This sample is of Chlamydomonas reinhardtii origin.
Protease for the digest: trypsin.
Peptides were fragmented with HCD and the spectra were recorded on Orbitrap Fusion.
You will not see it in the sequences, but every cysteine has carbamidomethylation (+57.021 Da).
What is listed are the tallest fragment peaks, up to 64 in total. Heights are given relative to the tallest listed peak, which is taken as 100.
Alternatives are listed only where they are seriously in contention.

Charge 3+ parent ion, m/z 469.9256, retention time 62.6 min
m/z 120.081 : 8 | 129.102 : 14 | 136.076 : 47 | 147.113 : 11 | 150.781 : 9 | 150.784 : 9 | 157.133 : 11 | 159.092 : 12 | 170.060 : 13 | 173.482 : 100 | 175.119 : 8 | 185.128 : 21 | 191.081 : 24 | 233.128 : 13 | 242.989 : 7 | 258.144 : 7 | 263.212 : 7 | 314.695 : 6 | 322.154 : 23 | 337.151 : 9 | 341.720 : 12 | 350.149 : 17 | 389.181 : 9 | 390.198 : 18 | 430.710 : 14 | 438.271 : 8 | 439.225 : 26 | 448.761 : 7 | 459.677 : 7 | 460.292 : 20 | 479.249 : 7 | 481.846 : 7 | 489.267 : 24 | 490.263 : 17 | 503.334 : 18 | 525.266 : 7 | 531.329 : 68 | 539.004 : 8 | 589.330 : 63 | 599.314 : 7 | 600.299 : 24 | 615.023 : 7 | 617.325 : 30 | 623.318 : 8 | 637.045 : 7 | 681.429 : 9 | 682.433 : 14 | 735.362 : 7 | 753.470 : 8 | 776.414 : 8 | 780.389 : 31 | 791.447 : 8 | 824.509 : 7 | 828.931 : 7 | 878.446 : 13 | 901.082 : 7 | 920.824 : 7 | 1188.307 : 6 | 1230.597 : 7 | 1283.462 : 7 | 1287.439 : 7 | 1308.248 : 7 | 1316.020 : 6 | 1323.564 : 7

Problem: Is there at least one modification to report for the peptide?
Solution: No.

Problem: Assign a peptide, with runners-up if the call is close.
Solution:
#1 KIAFAPYQVNEK (high)

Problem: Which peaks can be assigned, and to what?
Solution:
147.113 → y1
390.198 → y3
489.267 → y4
617.325 → y5
780.389 → y6
439.225 → y7++
460.292 → b4
531.329 → b5
314.695 → b6++
791.447 → b7
129.102 → y1-H2O
258.144 → y2-H2O
599.314 → y5-H2O
600.299 → y5-NH3
430.710 → y7-NH3++
503.334 → a5
389.181 → PYQ internal
120.081 → immonium F
136.076 → immonium Y